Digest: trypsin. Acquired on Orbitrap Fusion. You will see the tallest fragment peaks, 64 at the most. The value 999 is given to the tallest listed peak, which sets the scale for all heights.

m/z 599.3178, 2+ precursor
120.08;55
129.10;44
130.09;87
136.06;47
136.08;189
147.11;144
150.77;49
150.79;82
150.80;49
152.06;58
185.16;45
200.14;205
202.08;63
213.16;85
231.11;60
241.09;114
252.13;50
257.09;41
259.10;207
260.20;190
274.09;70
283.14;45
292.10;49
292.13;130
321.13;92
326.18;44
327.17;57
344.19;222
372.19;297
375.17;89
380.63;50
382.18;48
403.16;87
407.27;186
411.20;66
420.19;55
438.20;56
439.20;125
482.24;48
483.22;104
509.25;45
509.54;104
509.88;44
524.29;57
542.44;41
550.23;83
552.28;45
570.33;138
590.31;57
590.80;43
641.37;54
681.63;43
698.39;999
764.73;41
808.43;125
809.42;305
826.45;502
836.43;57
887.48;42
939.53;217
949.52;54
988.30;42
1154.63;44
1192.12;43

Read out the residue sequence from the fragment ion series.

For the precursor at m/z 599.3178 in charge state 2+, the neutral mass is 1196.621 Da.

y ladder (C-terminus first), start = water + proton (19.018):
y1 147.11: +128.09 = K
y2 260.20: +113.09 = L/I
y3 407.27: +147.07 = F
y4 570.33: +163.06 = Y
y5 641.37: +71.04 = A
y6 698.39: +57.02 = G
y7 826.45: +128.06 = Q
y8 939.53: +113.08 = L/I
MH+ exceeds the last y ion by 258.10, corresponding to a mass that would fit E + E

b series, read from the N-terminus, beginning at a proton (1.007):
b? 259.10: +258.09 = a mass that would fit E + E
b? 372.19: +113.09 = L/I

What the steps support is [258.09]LQGAYFLK; they leave the rest open. I and L are not distinguished.

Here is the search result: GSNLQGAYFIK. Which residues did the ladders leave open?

258.09: GSN, 258.096 by calculation
Whole peptide: calculated 1196.619 Da, measured 1196.621.

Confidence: 99%
Matched peaks: 120.08 imm F; 129.10 y1-H2O; 130.09 y1-NH3; 136.08 imm Y; 147.11 y1; 202.08 internal SN; 231.11 a3; 241.09 b3-H2O; 259.10 b3; 260.20 y2; 292.13 internal GAY; 344.19 a4; 372.19 b4; 382.18 internal AYF; 407.27 y3; 420.19 internal QGAY; 439.20 internal GAYF; 482.24 b5-H2O; 483.22 b5-NH3; 570.33 y4; 590.31 precursor-H2O++; 590.80 precursor-NH3++; 641.37 y5; 698.39 y6; 809.42 y7-NH3; 826.45 y7; 939.53 y8